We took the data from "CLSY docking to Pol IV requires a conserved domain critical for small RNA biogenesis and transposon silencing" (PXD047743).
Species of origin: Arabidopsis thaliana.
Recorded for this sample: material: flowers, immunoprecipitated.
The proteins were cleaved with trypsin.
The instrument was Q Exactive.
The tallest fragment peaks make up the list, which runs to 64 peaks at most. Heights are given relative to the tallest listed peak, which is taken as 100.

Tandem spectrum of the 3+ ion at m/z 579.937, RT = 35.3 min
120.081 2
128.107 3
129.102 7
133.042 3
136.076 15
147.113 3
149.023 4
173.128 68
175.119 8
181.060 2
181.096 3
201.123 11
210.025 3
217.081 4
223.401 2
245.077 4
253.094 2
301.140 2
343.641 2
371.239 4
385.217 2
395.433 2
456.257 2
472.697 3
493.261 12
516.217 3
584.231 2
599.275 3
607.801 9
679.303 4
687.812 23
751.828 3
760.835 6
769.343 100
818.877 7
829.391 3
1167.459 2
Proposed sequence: TVYC[Carbamidomethyl]NDRESNQPVR
Estimated confidence: 99%
Competing matches: none
Monoisotopic mass: 1736.7900 Da; Intensity explained: 81%; Protein match: Phospholipid-transporting ATPase 3 (ALA3, Q9XIE6); Order taken from the database: N5-D6, R7-Q11, P12-V13
Matched peaks: 769.34 y12 2+, 173.13 a2, 687.81 y11 2+, 136.08 imm. Y, 493.26 y8 2+, 201.12 b2, 607.80 y10 2+, 175.12 y1, 818.88 y13 2+, 760.84 y12-NH3 2+, 679.30 y11-NH3 2+, 371.24 y3, 217.08 int ES, 133.04 imm. C(cam)